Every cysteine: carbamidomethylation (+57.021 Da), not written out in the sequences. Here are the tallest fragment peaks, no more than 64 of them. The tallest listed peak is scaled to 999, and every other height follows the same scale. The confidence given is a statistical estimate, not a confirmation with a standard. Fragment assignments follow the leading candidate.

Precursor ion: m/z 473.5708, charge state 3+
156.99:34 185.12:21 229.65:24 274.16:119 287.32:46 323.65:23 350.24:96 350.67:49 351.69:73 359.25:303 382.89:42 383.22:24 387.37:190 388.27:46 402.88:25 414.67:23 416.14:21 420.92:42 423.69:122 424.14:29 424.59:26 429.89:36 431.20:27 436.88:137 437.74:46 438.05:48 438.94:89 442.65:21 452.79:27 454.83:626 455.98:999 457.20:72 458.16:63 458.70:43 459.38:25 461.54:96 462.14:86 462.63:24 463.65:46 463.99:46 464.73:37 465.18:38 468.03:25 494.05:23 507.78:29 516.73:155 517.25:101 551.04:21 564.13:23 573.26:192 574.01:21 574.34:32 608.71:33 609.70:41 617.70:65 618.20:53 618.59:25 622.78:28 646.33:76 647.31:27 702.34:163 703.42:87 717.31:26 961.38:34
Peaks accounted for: {"274.16": "y_2 +VR", "573.26": "y_5 +DAI", "702.34": "y_6 +E", "351.69": "y_6++", "185.12": "b_2 +AL", "431.20": "b_4 +DM", "646.33": "b_6 +NT", "717.31": "b_7 +A", "359.25": "b_7++", "423.69": "b_8++ +E", "961.38": "b_9 +D", "516.73": "b_10++ +A", "350.24": "b_7-H2O++", "387.37": "y_3 or y_7++", "647.31": "b_6 M+1", "703.42": "y_6 M+1"}
Call: ALDMNTAEDAIVR
How sure: 99%
Modified residues: none
Molecular formula: C58H99N17O22S
Monoisotopic mass: 1417.6871 Da
Precursor mass error: +2.4 ppm
Explained intensity: 32%
Bond coverage: 8 of 12
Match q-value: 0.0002
Stretches of unproven order: A1-L2, D3-M4, N5-T6, V12-R13

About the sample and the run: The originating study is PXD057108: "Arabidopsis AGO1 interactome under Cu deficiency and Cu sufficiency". Sample organism: Arabidopsis thaliana. The protein sample was treated with trypsin for digestion. Setup: Orbitrap Fusion, CID. The fragment scans are low resolution (about ±0.5 m/z).